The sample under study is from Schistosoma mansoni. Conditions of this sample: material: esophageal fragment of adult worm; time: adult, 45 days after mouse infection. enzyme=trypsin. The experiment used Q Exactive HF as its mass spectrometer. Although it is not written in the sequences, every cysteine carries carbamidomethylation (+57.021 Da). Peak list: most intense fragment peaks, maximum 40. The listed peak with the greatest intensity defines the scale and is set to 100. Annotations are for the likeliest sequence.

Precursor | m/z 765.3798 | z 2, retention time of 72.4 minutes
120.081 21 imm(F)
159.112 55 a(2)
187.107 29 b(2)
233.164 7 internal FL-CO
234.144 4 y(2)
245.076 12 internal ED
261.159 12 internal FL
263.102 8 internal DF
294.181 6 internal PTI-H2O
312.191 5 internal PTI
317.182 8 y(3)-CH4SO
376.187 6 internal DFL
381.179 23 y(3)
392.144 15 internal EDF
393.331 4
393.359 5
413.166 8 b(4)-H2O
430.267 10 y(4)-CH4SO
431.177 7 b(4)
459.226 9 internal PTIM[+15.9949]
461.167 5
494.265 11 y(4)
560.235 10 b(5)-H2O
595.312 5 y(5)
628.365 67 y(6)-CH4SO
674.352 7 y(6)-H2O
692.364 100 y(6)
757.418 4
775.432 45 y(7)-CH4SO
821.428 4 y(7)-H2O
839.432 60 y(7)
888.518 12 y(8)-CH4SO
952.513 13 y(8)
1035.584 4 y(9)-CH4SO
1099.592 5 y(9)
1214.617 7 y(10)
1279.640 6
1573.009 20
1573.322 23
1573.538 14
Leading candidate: SVEDFLFPTIM[+15.9949]SK
How sure: very strong
Calculated monoisotopic mass: 1528.7483 Da
Error: -2.1 ppm
Share of listed intensity explained: 88%
Precursor neutral mass: 1528.745 Da